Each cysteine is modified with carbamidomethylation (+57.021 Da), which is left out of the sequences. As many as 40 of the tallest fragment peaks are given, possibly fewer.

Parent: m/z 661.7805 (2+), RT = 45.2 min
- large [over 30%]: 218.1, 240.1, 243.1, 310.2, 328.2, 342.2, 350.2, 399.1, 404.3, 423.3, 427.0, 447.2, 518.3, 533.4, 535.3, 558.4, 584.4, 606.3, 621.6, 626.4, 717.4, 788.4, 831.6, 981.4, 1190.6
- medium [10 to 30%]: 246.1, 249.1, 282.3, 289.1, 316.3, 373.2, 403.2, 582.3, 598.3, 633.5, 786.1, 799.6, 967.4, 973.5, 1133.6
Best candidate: EIVSCQAGQCGN
P(correct): 99%
Mods: only the fixed ones
Formula: C50H83N17O21S2
Precursor mass error: +5.6 ppm
Specificity: one end was not made by the enzyme
Peak labels:
ion	m/z
y5	535.3
y3	350.2
y9	981.4
b7	788.4
b6	717.4
b3	342.2
b11	1190.6
y6	606.3
b2	243.1
b10	1133.6
b9	973.5

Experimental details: This sample is of Leishmania donovani origin. Conditions of this sample: strain: HU3; material: promastigote cells; time: mid-logarithmic growth phase; medium: RPMI with 10% fetal bovine serum and hemin. enzyme=trypsin. The instrument used was LTQ Orbitrap Velos. Fragment m/z values are accurate only to about 0.5.